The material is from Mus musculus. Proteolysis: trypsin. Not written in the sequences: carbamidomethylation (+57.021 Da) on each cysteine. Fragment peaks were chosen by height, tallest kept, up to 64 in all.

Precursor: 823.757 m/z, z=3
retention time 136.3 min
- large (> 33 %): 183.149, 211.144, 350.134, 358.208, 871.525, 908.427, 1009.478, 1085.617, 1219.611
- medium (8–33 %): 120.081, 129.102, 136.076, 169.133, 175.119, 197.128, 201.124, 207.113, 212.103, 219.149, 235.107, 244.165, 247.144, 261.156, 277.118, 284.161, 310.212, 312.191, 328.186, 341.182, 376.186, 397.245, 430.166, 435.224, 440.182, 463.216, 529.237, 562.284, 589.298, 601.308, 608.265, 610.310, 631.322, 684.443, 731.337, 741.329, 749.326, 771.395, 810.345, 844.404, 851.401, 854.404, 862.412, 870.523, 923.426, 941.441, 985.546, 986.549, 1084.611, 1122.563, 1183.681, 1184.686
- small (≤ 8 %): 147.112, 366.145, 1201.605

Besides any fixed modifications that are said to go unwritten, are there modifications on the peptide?
None to report.

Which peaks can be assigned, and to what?
147.112,y1
261.156,y2
358.208,y3
631.322,y5
851.401,y7
908.427,y8
1009.478,y9
1122.563,y10
1219.611,y11
610.310,y11(2+)
247.144,b2
376.186,b3
741.329,b6
854.404,b7
941.441,b8
129.102,y1-H2O
341.182,y3-NH3
1201.605,y11-H2O
601.308,y11-H2O(2+)
923.426,b8-H2O
219.149,a2
169.133,int(PV-CO)
183.149,int(IP-CO)
197.128,int(PV)
201.124,int(LS)
211.144,int(IP)
212.103,int(PN)
277.118,int(FE)
284.161,int(SPV)
310.212,int(PVI)
312.191,int(PLT)
366.145,int(YMA)
397.245,int(LSPV)
440.182,int(FEY)
589.298,int(PLTGGY)
120.081,immonium F
136.076,immonium Y

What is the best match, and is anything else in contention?
VFEYMALSPVIPLTGGYCIPNK
Reliability: 99%
Also possible: none close

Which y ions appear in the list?
y1, y2, y3, y5, y7, y8, y9, y10 and y11.